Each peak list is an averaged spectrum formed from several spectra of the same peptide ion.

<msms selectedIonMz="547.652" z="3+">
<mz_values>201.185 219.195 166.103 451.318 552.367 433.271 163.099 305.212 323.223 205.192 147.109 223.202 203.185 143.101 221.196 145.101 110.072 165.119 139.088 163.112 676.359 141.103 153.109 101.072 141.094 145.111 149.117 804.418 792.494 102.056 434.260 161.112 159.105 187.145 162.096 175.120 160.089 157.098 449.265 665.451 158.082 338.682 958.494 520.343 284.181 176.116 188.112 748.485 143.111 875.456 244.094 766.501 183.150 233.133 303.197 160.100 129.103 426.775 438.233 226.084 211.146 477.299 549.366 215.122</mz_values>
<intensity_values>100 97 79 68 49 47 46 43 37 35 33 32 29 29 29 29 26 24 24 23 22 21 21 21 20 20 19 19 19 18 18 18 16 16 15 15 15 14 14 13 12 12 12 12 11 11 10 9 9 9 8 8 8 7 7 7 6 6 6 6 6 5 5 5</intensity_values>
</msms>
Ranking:
#1 [+304.2054]-QNEQATLTK[+304.2054]: confident
Modifications: an iTRAQ 8-plex tag on the N-terminus and an iTRAQ 8-plex tag on K9
Elemental formula: C56[13C]14H121N19[15N]2O23
Calculated mass: 1639.9355 Da
Matched intensity: 24%
Cleavages seen: 7 of 8
Protein: Transcriptional regulatory protein RstA (rstA, P52108)
Position in protein: 118-126
Taxon: Escherichia coli
Order not fixed by the main ion series: N2-E3
Peak identities:
451.318: y1
552.367: y2
433.271: b1
305.212: whole tag
676.359: b3
101.072: immonium Q
804.418: b4
102.056: immonium E
665.451: y3
958.494: b6-H2O
748.485: y4-H2O
875.456: b5
766.501: y4

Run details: The analysed material came from Escherichia coli. Fragmentation by HCD.